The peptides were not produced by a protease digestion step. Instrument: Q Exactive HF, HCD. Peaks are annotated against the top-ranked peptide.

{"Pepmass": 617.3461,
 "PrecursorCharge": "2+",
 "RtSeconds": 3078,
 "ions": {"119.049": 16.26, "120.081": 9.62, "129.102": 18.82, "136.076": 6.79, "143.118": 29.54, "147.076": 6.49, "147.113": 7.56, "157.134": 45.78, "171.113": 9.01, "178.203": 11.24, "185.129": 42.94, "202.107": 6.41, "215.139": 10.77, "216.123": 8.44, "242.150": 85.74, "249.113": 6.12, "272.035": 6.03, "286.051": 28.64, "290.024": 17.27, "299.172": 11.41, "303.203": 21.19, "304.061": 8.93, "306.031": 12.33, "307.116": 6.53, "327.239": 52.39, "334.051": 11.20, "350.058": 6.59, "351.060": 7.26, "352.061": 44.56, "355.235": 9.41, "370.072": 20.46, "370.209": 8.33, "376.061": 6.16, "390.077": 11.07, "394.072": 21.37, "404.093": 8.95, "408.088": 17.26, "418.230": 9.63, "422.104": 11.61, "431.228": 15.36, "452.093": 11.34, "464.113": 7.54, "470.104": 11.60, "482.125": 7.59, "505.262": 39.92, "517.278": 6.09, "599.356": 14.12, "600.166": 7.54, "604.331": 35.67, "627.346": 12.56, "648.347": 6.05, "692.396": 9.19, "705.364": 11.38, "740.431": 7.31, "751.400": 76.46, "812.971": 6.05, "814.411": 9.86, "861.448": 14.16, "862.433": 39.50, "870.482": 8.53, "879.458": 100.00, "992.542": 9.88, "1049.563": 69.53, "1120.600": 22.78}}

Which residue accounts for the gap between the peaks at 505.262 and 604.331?
Taking the difference yields 99.069, in agreement with valine (V), residue mass 99.068.

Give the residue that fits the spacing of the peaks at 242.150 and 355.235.
It works out to 113.085, which fits leucine or isoleucine (L/I) (residue mass 113.084).

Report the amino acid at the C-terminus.
Lysine, written K.

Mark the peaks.
mz,ion
147.11,y1
303.20,y3
418.23,y4
505.26,y5
604.33,y6
751.40,y7
879.46,y8
992.54,y9
1049.56,y10
1120.60,y11
185.13,b2
242.15,b3
355.24,b4
129.10,y1-H2O
861.45,y8-H2O
862.43,y8-NH3
431.23,y8-H2O++
157.13,a2
327.24,a4
143.12,int(GI-CO)
171.11,int(GI)
299.17,int(GIQ)
370.21,int(AGIQ)
120.08,imm. F

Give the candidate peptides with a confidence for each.
LAGIQFVSDGVK
Confidence in the match: very high, 99%

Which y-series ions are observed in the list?
y1, y3, y4, y5, y6, y7, y8, y9, y10 and y11.